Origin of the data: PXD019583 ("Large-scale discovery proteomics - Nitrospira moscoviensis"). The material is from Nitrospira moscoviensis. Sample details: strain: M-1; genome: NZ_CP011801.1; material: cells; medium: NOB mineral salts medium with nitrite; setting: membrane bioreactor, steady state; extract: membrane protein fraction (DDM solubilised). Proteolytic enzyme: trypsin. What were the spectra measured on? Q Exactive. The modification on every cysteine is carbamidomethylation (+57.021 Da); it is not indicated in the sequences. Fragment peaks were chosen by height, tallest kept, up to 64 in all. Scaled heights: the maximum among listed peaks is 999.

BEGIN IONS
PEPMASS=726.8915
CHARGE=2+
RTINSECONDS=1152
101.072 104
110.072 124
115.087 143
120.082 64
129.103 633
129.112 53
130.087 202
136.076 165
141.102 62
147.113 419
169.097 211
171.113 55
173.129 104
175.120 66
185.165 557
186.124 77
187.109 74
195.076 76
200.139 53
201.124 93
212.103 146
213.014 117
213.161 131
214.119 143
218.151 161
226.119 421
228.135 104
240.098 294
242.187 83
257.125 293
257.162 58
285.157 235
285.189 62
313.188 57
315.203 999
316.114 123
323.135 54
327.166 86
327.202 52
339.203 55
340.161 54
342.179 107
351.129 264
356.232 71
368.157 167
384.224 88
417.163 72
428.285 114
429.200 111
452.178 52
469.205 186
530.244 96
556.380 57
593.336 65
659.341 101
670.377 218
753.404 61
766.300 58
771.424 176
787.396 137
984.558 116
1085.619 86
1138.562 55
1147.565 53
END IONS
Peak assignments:
101.072 → immonium Q
129.103 → y1-H2O
130.087 → y1-NH3
147.113 → y1
200.139 → y2-H2O
201.124 → y2-NH3
212.103 → a2
218.151 → y2
240.098 → b2
315.203 → y3
316.114 → int(GEE)
327.166 → int(PQT)
340.161 → a3
351.129 → b3-NH3
368.157 → b3
417.163 → int(TGEE)
428.285 → y4
429.200 → int(GEEI)
452.178 → b4-NH3
469.205 → b4
556.380 → y5
766.300 → b7-H2O
1085.619 → y10
1138.562 → b10
Putative peptide: [Formyl]-NPQTGEEIKIPAK
Reliability: 75%
Other candidates: other 25%
Measured neutral mass: 1451.768 Da